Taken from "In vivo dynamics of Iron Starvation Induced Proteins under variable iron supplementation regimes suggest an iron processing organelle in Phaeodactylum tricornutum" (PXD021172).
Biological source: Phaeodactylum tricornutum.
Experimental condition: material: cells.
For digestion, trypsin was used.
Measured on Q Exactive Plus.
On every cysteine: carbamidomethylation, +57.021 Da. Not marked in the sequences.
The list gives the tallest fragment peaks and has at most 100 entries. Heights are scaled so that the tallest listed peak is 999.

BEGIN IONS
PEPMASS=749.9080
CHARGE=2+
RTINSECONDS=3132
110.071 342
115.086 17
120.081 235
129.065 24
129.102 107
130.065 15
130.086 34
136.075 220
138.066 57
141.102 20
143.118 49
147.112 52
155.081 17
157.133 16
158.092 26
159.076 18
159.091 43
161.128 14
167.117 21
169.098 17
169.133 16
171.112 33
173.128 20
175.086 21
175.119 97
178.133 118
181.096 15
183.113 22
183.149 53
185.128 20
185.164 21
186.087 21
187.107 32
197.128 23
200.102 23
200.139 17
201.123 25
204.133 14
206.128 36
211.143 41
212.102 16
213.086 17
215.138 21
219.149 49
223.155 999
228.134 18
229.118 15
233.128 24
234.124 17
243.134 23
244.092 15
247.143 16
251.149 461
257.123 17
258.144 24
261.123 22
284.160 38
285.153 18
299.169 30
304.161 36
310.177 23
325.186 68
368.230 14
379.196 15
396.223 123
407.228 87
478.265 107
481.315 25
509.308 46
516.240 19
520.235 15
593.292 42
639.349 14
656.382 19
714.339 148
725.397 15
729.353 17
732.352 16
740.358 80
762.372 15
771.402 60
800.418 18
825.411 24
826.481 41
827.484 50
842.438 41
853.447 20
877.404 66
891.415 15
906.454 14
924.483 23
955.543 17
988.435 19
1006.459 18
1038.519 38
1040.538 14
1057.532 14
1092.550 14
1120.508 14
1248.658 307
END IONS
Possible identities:
- HIPLNAIFDAPYK (high)
Mods: none
Theoretical neutral mass: 1497.7980 Da
Precursor mass error: +2.3 ppm
Cleavages seen: 10 of 12
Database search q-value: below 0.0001
Source protein: Uncharacterized protein (PTTT1_LOCUS47035, A0A8J9T5A4)
Location: 16-28
Order not shown by the fragments: H1-I2, P3-L4
Matched peaks: 223.16 [a_2], 251.15 [b_2], 110.07 [Imm-H], 1248.66 [y_11], 120.08 [Imm-F], 136.08 [Imm-Y], 396.22 [internal PLNA], 478.27 [y_4], 129.10 [y_1-H2O], 407.23 [y_3], 740.36 [y_6], 325.19 [internal PLN], 183.15 [internal IP-CO], 147.11 [y_1], 509.31 [internal PLNAI], 593.29 [y_5], 211.14 [internal IP], 1038.52 [y_9], 130.09 [y_1-NH3], 299.17 [internal LNA], 158.09 [internal NA-CO], 233.13 [internal PY-CO], 310.18 [y_2], 924.48 [y_8], 261.12 [internal PY], 186.09 [internal NA], 185.13 [internal AI], 853.45 [y_7], 141.10 [internal AP-CO], 228.13 [internal LN], 169.10 [internal AP], 200.14 [internal LN-CO], 157.13 [internal AI-CO]